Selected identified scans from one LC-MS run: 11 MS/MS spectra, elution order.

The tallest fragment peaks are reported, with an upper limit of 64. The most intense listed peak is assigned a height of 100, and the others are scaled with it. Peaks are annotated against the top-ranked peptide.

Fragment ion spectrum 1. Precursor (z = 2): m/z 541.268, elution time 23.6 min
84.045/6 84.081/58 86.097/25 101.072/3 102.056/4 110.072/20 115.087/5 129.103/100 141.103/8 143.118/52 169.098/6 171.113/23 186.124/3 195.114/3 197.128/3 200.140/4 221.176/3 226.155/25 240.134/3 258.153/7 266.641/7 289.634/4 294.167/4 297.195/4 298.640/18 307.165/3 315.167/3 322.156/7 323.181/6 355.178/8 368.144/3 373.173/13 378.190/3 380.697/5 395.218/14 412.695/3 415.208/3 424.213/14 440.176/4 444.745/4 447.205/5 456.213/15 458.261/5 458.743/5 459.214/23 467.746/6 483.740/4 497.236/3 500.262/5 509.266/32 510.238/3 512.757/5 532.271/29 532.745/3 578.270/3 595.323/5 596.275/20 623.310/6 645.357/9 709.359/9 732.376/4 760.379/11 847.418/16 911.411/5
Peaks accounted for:
y2: 322.16
y3: 459.21
y4: 596.28
y4++: 298.64
y5: 709.36
y5++: 355.18
y6++: 412.70
y7: 911.41
y7++: 456.21
y8++: 512.76
b2: 171.11
b4: 373.17
b6: 623.31
b7: 760.38
b7++: 380.70
b8++: 458.74
y1-CH4SO: 102.06
y3-CH4SO: 395.22
y4-CH4SO++: 266.64
y5-CH4SO: 645.36
y5-CH4SO++: 323.18
y7-CH4SO: 847.42
y7-CH4SO++: 424.21
y7-H2O++: 447.21
b3-H2O: 240.13
a2: 143.12
a6: 595.32
a7: 732.38
precursor-CH4SO++: 509.27
precursor-NH3++: 532.75
imm L/I: 86.10
imm H: 110.07
Suggested sequence: GLSDIHHRM(ox), probability 99%
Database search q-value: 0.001; Source protein: Abasic site processing protein HMCES (HMCES, Q96FZ2)

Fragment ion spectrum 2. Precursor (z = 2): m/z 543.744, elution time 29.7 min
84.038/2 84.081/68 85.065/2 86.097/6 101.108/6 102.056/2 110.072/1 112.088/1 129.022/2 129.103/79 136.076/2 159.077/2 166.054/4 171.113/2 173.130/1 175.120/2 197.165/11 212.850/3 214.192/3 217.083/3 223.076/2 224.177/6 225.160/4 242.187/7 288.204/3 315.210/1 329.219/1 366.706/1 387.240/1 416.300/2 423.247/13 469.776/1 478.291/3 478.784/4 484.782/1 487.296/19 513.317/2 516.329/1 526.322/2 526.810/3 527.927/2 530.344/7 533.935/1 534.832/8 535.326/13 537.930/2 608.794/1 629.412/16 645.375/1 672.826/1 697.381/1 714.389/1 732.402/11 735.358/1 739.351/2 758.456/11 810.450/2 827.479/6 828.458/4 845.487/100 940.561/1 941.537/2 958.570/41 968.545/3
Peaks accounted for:
y1: 166.05
y2: 223.08
b2: 242.19
b6: 735.36
y2-CH4SO: 159.08
b2-H2O: 224.18
b2-NH3: 225.16
b3-H2O: 387.24
a1: 101.11
a2: 214.19
imm K-NH3: 84.08
imm L/I: 86.10
imm E: 102.06
imm Y: 136.08
Suggested sequence: KLYSENEGM(ox), probability 90%
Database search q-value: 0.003; Source protein: Transcription elongation factor A protein-like 4 (TCEAL4, Q96EI5)
Further peaks fit a co-eluting peptide: KLSEVNKRL [z=2] - y2 288.20, b3 329.22, y3 416.30, y4 530.34, y5 629.41, y6 758.46, y7 845.49, y8 958.57

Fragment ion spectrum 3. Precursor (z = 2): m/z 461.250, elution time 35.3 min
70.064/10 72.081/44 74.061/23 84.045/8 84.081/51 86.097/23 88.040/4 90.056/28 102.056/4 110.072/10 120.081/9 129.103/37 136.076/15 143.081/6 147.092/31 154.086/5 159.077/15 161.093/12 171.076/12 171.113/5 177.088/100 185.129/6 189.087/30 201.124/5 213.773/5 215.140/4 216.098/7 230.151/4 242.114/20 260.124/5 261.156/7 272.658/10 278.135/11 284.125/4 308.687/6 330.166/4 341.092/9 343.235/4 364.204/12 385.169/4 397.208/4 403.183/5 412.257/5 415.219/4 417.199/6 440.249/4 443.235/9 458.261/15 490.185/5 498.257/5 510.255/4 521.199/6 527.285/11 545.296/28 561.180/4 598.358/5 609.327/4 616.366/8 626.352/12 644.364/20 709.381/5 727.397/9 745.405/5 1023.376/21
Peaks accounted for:
y1: 90.06
y2: 177.09
y3: 278.14
b2: 230.15
b3: 343.24
b4: 458.26
b5: 545.30
b6: 644.36
b7: 745.41
y2-H2O: 159.08
y3-H2O: 260.12
b4-H2O: 440.25
b5-H2O: 527.29
b6-H2O: 626.35
b7-H2O: 727.40
b7-H2O++: 364.20
a6: 616.37
internal TS-CO: 161.09
internal TS-H2O: 171.08
internal TS: 189.09
internal VT: 201.12
internal TI: 215.14
internal TID: 330.17
internal DSVT: 403.18
internal IDSV: 415.22
internal TIDS: 417.20
imm V: 72.08
imm T: 74.06
imm K-NH3: 84.08
imm L/I: 86.10
imm D: 88.04
Suggested sequence: KTIDSVTSA, probability 99%
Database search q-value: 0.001

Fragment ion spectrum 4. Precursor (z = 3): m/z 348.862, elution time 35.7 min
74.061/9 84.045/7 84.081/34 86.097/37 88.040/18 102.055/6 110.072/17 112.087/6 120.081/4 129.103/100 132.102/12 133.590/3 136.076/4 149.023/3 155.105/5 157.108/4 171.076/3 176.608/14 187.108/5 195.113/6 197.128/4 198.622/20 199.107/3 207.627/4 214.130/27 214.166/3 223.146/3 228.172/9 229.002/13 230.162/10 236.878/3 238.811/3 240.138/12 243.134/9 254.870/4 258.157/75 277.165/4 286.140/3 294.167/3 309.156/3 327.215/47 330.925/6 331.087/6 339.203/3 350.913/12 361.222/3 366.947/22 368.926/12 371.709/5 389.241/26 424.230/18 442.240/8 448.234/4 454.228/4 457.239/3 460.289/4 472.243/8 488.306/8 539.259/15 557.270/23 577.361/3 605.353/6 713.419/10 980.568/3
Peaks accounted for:
y1: 132.10
y3: 389.24
y4: 488.31
b2: 258.16
b4: 442.24
b5: 557.27
b8++: 457.24
y2-H2O: 243.13
b4-H2O: 424.23
b5-H2O: 539.26
b8-H2O++: 448.23
a2: 230.16
a3: 327.22
internal TPS: 286.14
internal DVKE: 472.24
imm T: 74.06
imm E-H2O: 84.05
imm K-NH3: 84.08
imm L/I: 86.10
imm D: 88.04
imm E: 102.06
imm R-NH3: 112.09
Suggested sequence: RTPSDVKEL, probability 95%
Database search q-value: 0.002

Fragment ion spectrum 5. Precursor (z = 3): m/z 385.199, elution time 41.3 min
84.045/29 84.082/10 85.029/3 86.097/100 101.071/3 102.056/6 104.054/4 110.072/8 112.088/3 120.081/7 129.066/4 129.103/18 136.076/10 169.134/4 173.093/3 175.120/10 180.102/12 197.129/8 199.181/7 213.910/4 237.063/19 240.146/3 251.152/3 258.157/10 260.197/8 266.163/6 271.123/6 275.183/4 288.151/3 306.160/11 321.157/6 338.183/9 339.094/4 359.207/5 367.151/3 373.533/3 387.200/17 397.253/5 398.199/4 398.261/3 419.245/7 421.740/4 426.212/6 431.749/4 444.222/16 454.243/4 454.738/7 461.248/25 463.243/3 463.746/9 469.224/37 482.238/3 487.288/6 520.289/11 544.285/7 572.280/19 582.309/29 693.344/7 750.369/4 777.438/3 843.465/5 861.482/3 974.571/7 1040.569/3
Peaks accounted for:
y2: 338.18
y3: 469.22
y4: 582.31
b2: 258.16
b3: 387.20
b4: 444.22
b5: 572.28
y2-NH3: 321.16
y5-NH3: 693.34
y6-NH3: 750.37
b2-H2O: 240.15
b4-H2O: 426.21
a3: 359.21
a5: 544.29
internal MR: 288.15
imm E-H2O: 84.05
imm L/I: 86.10
imm Q: 101.07
imm E: 102.06
imm M: 104.05
imm R-NH3: 112.09
imm Y: 136.08
Suggested sequence: RTEGQLMRY, probability 99%
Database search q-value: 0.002; Source protein: Angiomotin (AMOT, Q4VCS5)

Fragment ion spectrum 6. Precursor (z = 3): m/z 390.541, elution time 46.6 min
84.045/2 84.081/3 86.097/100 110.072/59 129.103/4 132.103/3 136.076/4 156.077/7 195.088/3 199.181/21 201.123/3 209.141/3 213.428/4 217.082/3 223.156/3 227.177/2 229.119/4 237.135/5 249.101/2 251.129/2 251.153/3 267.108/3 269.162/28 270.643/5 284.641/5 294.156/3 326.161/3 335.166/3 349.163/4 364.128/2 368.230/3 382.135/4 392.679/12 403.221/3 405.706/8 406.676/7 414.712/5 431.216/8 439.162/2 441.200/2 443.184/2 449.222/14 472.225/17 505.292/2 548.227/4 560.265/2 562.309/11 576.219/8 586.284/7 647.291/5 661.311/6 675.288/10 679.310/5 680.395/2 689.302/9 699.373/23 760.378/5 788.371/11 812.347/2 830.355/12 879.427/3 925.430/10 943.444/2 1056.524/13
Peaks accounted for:
y1: 132.10
y2: 269.16
y3: 368.23
y4: 505.29
y5: 562.31
y6: 699.37
y7++: 414.71
y8: 943.44
y8++: 472.23
y9: 1056.52
b2: 227.18
y2-H2O: 251.15
y7-H2O++: 405.71
y8-H2O: 925.43
a2: 199.18
internal HG: 195.09
internal LD-CO: 201.12
internal HV-CO: 209.14
internal LD: 229.12
internal HV: 237.14
internal EH-H2O: 249.10
internal EH: 267.11
internal GHV: 294.16
internal DEH-H2O: 364.13
internal DEH: 382.14
internal HGHV: 431.22
internal DEHG: 439.16
imm E-H2O: 84.05
imm L/I: 86.10
imm H: 110.07
Suggested sequence: LLDEHGHVHI, probability 99%
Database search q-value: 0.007

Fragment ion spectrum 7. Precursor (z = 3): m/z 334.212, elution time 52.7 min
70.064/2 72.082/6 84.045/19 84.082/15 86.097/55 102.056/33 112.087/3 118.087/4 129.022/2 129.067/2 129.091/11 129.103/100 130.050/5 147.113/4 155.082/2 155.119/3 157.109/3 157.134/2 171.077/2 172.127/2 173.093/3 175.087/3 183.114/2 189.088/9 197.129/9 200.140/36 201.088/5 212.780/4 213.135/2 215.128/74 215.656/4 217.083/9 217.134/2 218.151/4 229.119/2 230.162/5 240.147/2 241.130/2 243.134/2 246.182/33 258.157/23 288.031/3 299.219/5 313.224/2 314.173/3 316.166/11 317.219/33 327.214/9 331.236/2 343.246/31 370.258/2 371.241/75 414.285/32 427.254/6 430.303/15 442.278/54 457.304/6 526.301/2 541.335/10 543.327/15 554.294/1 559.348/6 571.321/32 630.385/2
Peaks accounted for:
y1: 118.09
y2: 246.18
y3: 317.22
y4: 430.30
y4++: 215.66
y5: 559.35
y6: 630.39
b2: 258.16
b3: 371.24
b4: 442.28
b5: 571.32
y5-H2O: 541.34
b2-H2O: 240.15
b2-NH3: 241.13
b5-NH3: 554.29
a2: 230.16
a3: 343.25
a4: 414.29
a5: 543.33
internal AE-CO: 173.09
internal AK: 200.14
internal AE: 201.09
internal EI: 243.13
internal IAK: 313.22
internal LAE: 314.17
internal LAEI: 427.25
imm V: 72.08
imm E-H2O: 84.05
imm K-NH3: 84.08
imm L/I: 86.10
imm E: 102.06
imm R-NH3: 112.09
Suggested sequence: RTLAEIAKV, probability 99%
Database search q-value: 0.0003; Source protein: Non-POU domain-containing octamer-binding protein (NONO, Q15233)

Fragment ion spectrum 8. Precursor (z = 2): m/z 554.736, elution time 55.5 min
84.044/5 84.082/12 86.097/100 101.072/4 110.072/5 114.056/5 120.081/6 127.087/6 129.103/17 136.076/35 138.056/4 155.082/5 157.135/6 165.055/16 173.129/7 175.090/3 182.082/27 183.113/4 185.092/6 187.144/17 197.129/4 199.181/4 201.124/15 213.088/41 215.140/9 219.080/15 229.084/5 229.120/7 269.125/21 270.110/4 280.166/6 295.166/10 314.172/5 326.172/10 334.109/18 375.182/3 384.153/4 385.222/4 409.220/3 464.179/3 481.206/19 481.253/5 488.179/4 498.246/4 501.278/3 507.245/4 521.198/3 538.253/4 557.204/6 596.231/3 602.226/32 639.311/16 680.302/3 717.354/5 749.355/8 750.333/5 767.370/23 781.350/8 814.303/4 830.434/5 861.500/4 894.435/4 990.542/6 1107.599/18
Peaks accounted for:
y1: 182.08
y2: 295.17
y4: 507.25
b2: 219.08
b3: 334.11
b5: 488.18
b6: 602.23
b8: 814.30
b2-CH4SO: 155.08
b3-CH4SO: 270.11
internal PGN: 269.13
internal PDL: 326.17
internal DPGN: 384.15
internal PGNPD: 481.21
imm L/I: 86.10
imm Y: 136.08
Suggested sequence: M(ox)ADPGNPDLY, probability 99%
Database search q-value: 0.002; Source protein: Dimethyladenosine transferase 2, mitochondrial (TFB2M, Q9H5Q4)

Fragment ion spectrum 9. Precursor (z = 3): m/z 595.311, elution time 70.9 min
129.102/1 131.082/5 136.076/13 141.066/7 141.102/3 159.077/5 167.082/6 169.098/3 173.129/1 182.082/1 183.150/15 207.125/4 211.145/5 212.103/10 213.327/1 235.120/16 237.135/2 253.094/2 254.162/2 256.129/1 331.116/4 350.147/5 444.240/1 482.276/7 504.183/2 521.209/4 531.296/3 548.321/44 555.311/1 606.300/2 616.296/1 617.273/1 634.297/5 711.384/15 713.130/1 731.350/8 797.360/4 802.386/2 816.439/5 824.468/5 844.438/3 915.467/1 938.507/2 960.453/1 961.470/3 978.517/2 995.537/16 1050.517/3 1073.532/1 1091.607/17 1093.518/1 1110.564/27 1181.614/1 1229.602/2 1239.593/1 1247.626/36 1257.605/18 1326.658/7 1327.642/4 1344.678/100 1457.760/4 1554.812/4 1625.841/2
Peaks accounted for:
y1: 182.08
y4: 548.32
y5: 711.38
y6: 824.47
y7: 938.51
y8: 995.54
y9: 1110.56
y10: 1247.63
y11: 1344.68
y12: 1457.76
y13: 1554.81
y14: 1625.84
b2: 159.08
b10: 960.45
b11: 1073.53
y4-NH3: 531.30
y8-NH3: 978.52
y9-NH3: 1093.52
y10-H2O: 1229.60
y11-H2O: 1326.66
y11-NH3: 1327.64
b2-H2O: 141.07
b3-H2O: 212.10
a2: 131.08
internal AP-CO: 141.10
internal AP: 169.10
internal PI-CO: 183.15
internal PH-CO: 207.13
internal PI: 211.15
internal PH: 235.12
internal HD: 253.09
internal PR: 254.16
internal SAP: 256.13
internal PHD: 350.15
internal PHDGN: 521.21
internal PHDGNL: 634.30
imm Y: 136.08
Suggested sequence: ASAPIPHDGNLYPRLY, probability 99%
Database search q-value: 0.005; Source protein: Syntenin-1 (SDCBP, O00560)

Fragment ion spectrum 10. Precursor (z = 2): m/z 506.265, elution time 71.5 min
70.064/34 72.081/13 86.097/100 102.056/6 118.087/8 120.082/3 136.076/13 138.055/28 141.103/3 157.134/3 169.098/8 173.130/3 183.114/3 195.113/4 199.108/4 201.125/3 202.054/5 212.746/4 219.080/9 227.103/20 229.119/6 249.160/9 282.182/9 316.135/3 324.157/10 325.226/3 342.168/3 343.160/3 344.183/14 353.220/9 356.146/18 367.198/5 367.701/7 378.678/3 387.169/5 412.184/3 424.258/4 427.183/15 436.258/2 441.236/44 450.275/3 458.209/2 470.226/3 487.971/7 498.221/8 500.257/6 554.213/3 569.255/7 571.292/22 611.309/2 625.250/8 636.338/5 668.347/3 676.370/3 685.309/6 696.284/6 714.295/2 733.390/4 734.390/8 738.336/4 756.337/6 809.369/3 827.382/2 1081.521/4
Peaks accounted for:
y1: 118.09
y3: 344.18
y4: 441.24
b2: 219.08
b3: 316.14
b4: 387.17
b5: 500.26
b6: 571.29
b7: 668.35
y2-H2O: 229.12
b5-CH4SO: 436.26
internal PA-CO: 141.10
internal PA: 169.10
internal PP: 195.11
internal PE-CO: 199.11
internal PE: 227.10
internal PAL: 282.18
internal PPE: 324.16
internal PALA: 353.22
internal PALAP: 450.28
imm P: 70.06
imm V: 72.08
imm L/I: 86.10
imm E: 102.06
Suggested sequence: AM(ox)PALAPPEV, probability 99%
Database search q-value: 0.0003; Source protein: GTP-binding nuclear protein Ran (RAN, P62826)

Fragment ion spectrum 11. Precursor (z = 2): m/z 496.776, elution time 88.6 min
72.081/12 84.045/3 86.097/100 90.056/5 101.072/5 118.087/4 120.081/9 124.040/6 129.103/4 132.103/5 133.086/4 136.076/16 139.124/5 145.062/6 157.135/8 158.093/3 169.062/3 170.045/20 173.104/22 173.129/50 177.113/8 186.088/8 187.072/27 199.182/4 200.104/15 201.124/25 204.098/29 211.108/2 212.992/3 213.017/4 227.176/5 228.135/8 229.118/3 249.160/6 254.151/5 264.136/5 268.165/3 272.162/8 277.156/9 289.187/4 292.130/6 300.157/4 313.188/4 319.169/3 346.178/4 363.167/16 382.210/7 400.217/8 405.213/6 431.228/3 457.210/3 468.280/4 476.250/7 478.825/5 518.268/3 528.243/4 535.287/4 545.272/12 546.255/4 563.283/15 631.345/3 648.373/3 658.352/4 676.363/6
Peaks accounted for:
y1: 90.06
y2: 204.10
b2: 201.12
b3: 272.16
b4: 400.22
b5: 563.28
b6: 676.36
y2-H2O: 186.09
y2-NH3: 187.07
y3-NH3: 300.16
b3-H2O: 254.15
b4-H2O: 382.21
b5-H2O: 545.27
b5-NH3: 546.26
b6-H2O: 658.35
a2: 173.13
a5: 535.29
a6: 648.37
internal LI-CO: 199.18
internal AQ: 200.10
internal LI: 227.18
internal IN: 228.14
internal YL-CO: 249.16
internal QY-CO: 264.14
internal YL: 277.16
internal QY: 292.13
internal LAQ: 313.19
internal AQY: 363.17
internal QYL: 405.21
internal LAQY: 476.25
imm Q-NH3: 84.05
imm L/I: 86.10
imm Q: 101.07
imm Y: 136.08
Suggested sequence: SLAQYLINA, probability 98%
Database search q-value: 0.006

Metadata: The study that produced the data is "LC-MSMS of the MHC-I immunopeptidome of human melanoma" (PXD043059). The sample was prepared from Homo sapiens. Sample details: extract: MHC class I immunoprecipitated peptides. The peptides under study were measured in the absence of a protease digestion step. Instrument = orbitrap.